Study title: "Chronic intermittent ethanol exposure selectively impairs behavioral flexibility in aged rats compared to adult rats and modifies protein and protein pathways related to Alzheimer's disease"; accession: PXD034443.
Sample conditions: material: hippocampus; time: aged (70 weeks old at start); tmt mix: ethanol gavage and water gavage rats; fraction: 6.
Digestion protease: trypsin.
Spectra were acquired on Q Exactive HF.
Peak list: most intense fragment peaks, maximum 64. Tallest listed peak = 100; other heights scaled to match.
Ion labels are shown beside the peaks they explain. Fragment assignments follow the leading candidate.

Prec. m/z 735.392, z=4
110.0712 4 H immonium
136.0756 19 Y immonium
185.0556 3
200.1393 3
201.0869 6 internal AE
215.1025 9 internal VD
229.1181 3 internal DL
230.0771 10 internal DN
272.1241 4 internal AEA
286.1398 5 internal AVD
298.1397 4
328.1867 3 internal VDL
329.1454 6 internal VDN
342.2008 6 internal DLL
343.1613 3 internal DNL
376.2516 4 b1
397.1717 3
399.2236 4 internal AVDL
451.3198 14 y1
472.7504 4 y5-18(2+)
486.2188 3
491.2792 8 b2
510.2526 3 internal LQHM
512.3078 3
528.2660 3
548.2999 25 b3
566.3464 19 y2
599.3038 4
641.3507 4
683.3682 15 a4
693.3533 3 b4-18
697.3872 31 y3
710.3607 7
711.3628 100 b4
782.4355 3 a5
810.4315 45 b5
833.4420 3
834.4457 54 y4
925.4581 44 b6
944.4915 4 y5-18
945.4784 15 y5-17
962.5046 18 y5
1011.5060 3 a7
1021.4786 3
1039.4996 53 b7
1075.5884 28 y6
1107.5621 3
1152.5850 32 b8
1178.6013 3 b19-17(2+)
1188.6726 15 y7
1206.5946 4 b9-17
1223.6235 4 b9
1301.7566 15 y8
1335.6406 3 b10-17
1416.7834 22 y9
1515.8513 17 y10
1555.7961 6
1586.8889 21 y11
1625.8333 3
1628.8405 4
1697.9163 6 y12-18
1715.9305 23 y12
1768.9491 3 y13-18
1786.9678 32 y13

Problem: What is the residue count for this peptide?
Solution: Length: 21 residues.

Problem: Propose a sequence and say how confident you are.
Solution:
1. [TMTpro]-ADGYVDNLAEAVDLLLQHMDK[TMTpro] (firm, 99%)